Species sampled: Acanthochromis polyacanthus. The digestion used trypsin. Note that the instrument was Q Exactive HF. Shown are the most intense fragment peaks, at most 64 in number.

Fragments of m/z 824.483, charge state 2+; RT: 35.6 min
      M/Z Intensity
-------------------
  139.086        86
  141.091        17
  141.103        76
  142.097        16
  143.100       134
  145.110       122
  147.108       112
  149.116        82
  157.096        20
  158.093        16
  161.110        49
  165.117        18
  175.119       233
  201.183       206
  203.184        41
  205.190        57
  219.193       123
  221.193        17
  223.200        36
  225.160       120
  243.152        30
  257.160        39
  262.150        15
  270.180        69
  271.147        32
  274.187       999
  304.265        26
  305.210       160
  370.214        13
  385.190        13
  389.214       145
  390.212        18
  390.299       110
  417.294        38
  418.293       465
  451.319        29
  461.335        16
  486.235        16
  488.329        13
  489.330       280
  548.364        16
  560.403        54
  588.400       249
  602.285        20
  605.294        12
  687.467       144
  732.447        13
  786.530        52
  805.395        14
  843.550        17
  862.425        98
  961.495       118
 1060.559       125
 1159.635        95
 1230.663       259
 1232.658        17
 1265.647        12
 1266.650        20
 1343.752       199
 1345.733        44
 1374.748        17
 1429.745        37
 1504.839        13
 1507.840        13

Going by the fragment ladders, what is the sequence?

The precursor m/z of 824.483 at charge 2+ translates to a neutral mass of 1646.951 Da.

y series read C-terminus first; origin at water plus a proton (19.018):
y1 175.119: +156.101 = R
y2 274.187: +99.068 = V
y3 389.214: +115.027 = D
y5 605.294: +216.080 = a gap consistent with C + L/I, or D + T, or E + S
y7 805.395: +200.101 = a gap consistent with L/I + S, or T + V
y8 862.425: +57.030 = G
y9 961.495: +99.070 = V
y10 1060.559: +99.064 = V
y11 1159.635: +99.076 = V
y12 1230.663: +71.028 = A
From the last y ion up to MH+: 417.30 = L/I with the terminal +304.21

b ions: N-terminus first, starting mass one proton (1.007):
b1 418.293: +417.286 = L/I with the terminal +304.21
b2 489.330: +71.037 = A
b3 588.400: +99.070 = V
b4 687.467: +99.067 = V
b5 786.530: +99.063 = V
b6 843.550: +57.020 = G

Together the steps give [iTRAQ8plex]-LAVVVG[200.101 Da][216.080 Da]DVR, with each open stretch written as its mass. L stands for leucine or isoleucine, which have the same mass.

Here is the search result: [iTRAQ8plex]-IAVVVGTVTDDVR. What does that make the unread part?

The gap of 200.101 is TV, calculated 200.116.
The gap of 216.080 is TD, calculated 216.075.
The peptide's calculated mass is 1646.951 Da.

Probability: 0.99
What each peak is: 157.096 internal VG; 158.093 y1-NH3; 175.119 y1; 257.160 y2-NH3; 270.180 internal AVV; 274.187 y2; 305.210 intact tag; 389.214 y3; 390.299 a1; 418.293 b1; 461.335 a2; 486.235 y4-H2O; 489.330 b2; 560.403 a3; 588.400 b3; 605.294 y5; 687.467 b4; 786.530 b5; 805.395 y7; 843.550 b6; 862.425 y8; 961.495 y9; 1060.559 y10; 1159.635 y11; 1230.663 y12